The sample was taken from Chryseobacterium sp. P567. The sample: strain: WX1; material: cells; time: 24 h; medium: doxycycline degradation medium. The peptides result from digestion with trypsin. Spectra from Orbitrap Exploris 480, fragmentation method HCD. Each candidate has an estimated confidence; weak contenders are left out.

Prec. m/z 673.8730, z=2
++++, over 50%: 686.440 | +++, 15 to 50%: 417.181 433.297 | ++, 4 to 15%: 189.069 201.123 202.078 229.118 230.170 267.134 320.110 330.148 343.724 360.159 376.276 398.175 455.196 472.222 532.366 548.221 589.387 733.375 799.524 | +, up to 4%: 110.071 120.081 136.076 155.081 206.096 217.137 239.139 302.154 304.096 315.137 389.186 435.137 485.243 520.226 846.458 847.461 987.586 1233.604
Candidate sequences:
#1 DLMGMIPGVGK(+229.16) - 0.99
Modifications: a TMT 6/10/11-plex tag on K11; Elemental formula: C56[13C]4H104N13[15N]O16S2; Calculated monoisotopic mass: 1345.7301 Da; Error: +1.0 ppm; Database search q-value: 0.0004; Neutral mass: 1345.731 Da; Order taken from the database: D1-L2
Ion assignments:
ion	m/z
int PG	155.08
int MG	189.07
a(2)	201.12
b(2)	229.12
intact tag	230.17
int LMG	302.15
int MGM	320.11
y(5)^2	343.72
b(3)	360.16
y(1)	376.28
a(4)	389.19
b(4)	417.18
y(2)	433.30
a(5)	520.23
y(3)	532.37
b(5)	548.22
y(4)	589.39
y(5)	686.44
y(6)	799.52
y(8)	987.59